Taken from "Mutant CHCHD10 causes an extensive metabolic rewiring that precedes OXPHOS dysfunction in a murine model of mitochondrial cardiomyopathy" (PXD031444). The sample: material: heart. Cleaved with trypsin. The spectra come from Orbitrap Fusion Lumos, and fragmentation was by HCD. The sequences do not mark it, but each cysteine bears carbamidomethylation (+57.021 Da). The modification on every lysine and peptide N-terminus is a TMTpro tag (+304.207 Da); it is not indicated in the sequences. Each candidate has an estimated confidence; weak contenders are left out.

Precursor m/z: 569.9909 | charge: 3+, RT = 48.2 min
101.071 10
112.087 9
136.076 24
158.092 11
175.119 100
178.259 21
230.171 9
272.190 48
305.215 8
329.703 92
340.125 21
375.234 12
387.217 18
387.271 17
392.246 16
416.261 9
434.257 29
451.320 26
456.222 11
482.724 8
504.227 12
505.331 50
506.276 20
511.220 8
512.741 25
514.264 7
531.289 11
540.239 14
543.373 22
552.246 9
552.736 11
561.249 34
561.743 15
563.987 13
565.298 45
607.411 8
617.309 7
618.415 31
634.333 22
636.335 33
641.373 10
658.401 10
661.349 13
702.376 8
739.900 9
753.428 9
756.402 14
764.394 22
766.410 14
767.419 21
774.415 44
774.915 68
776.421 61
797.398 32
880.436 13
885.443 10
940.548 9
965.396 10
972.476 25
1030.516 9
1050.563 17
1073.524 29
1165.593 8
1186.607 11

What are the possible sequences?
SLLTSEDDRLVR, very high, 99%

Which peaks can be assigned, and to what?
imm R-NH3 (112.087) | y1-NH3 (158.092) | y1 (175.119) | y4++ (272.190) | tag ion (305.215) | y5++ (329.703) | y6++ (387.217) | y3 (387.271) | b1 (392.246) | b2 (505.331) | y4 (543.373) | parent-H2O+++ (563.987) | b3 (618.415) | y5-NH3 (641.373) | y5 (658.401) | b9++ (661.349) | y6-NH3 (756.402) | b11++ (767.419) | y7-NH3 (885.443) | y8-NH3 (972.476) | b7 (1050.563) | y9-NH3 (1073.524) | b8 (1165.593) | y10-NH3 (1186.607)

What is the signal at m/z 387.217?
The peak at m/z 387.217 belongs to y6++, i.e. the last 6 residues (DDRLVR), charge 2+.

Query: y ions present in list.
y1, y3, y4, y5 and y6.

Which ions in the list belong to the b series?
b1, b2, b3, b7, b8, b9 and b11.

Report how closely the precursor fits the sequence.
Computed m/z 569.9902, giving +1.2 ppm error.